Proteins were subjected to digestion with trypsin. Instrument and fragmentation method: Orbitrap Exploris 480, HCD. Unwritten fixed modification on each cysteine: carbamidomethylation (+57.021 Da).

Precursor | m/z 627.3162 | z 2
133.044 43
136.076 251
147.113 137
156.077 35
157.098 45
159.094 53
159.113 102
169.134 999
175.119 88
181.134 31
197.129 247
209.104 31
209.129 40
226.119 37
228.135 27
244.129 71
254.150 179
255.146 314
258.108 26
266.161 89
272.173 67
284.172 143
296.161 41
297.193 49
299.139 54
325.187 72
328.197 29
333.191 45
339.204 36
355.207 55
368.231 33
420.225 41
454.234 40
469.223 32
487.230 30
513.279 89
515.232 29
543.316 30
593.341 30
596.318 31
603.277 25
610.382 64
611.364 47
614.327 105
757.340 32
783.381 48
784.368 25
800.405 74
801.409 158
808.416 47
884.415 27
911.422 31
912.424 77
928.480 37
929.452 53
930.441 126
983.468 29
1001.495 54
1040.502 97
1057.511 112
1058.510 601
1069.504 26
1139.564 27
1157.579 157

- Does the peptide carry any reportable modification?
  No, nothing to report.

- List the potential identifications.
  PVGAEWTGTAHK
Est. probability: 0.99
Lower-ranked matches: nothing close

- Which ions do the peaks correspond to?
  147.113,y1
284.172,y2
355.207,y3
513.279,y5
614.327,y6
800.405,y7
929.452,y8
1057.511,y10
197.129,b2
254.150,b3
325.187,b4
454.234,b5
266.161,y2-H2O
596.318,y6-H2O
783.381,y7-NH3
912.424,y8-NH3
983.468,y9-NH3
169.134,a2
297.193,a4
157.098,internal-VG
209.104,internal-AH
228.135,internal-VGA
258.108,internal-GAE
159.094,imm(W)

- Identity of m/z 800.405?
  Assignment for m/z 800.405: y7, i.e. the last 7 residues (WTGTAHK), charge 1+.

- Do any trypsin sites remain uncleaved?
  No.

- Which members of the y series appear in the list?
  y1, y2, y3, y5, y6, y7, y8 and y10.